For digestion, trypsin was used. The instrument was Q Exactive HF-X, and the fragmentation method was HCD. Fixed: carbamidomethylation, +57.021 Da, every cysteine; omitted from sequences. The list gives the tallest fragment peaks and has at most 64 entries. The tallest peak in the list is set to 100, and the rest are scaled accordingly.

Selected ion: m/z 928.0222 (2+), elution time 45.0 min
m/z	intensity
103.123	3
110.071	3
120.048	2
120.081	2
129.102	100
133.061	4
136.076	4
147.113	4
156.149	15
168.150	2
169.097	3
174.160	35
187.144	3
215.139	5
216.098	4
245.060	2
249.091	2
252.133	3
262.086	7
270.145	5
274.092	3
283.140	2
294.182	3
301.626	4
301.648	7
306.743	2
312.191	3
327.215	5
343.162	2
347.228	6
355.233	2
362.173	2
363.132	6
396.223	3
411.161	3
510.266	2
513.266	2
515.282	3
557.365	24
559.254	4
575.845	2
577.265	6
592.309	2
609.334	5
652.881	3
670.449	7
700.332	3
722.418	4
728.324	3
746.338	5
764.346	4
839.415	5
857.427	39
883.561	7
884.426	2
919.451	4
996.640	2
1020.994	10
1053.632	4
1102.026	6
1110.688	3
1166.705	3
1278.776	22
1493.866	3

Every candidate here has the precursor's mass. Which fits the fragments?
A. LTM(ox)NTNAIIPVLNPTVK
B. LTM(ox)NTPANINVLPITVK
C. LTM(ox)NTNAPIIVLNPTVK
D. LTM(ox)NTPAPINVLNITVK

Pick B, LTM(ox)NTPANINVLPITVK. b and y ions with a match: 7 for A, 12 for B, 9 for C and 8 for D.

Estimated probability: 0.99
Explained peaks: 147.113 = y1 | 347.228 = y3 | 557.365 = y5 | 670.449 = y6 | 883.561 = y8 | 996.640 = y9 | 1110.688 = y10 | 1278.776 = y12 | 1493.866 = y14 | 215.139 = b2 | 362.173 = b3 | 577.265 = b5 | 129.102 = y1-H2O | 513.266 = b5-CH4SO | 559.254 = b5-H2O | 728.324 = b7-NH3 | 187.144 = a2 | 252.133 = int(TPA-H2O) | 270.145 = int(TPA) | 283.140 = int(PAN) | 294.182 = int(PIT-H2O) | 312.191 = int(PIT) | 363.132 = int(TM(ox)N) | 396.223 = int(PANI) | 510.266 = int(PANIN) | 609.334 = int(PANINV)